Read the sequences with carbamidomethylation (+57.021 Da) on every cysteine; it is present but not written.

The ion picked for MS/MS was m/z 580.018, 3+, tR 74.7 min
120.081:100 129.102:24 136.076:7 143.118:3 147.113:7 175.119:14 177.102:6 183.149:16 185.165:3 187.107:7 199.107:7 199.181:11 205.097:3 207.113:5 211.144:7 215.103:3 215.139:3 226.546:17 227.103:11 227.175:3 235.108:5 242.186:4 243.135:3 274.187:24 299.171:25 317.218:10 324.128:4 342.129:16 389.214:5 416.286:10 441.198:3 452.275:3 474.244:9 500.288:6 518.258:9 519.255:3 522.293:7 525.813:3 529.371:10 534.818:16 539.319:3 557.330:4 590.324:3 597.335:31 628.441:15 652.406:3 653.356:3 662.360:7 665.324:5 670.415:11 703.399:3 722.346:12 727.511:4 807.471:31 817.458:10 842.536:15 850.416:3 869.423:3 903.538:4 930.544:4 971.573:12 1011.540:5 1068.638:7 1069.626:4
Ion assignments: y1 147.113 | y3 317.218 | y4 416.286 | y5 529.371 | y6 628.441 | y7 727.511 | y8 842.536 | y9 971.573 | y10 1068.638 | y10++ 534.818 | b2 242.186 | b6 670.415 | b9 1011.540 | y1-H2O 129.102 | y10-H2O++ 525.813 | b6-H2O 652.406 | internal PED 342.129 | internal VPED 441.198
Matches:
#1 IKELSVPEDVVIVGIK, tentative, 50%
#2 IKELSVPEDVVIVGLK, tentative, 50%
Precursor neutral mass: 1737.032 Da
Likely also present: TGKVGFIGGIPIPPVER/3 at m/z 579.67, with y1 175.119 | y5 597.335 | y7 807.471 | b9 817.458 | b10 930.544

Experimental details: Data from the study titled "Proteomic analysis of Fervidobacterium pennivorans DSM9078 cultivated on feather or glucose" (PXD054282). The sample was taken from Fervidobacterium pennivorans DSM 9078. Enzymatic digestion was performed using trypsin. Instrument | Orbitrap Exploris 480.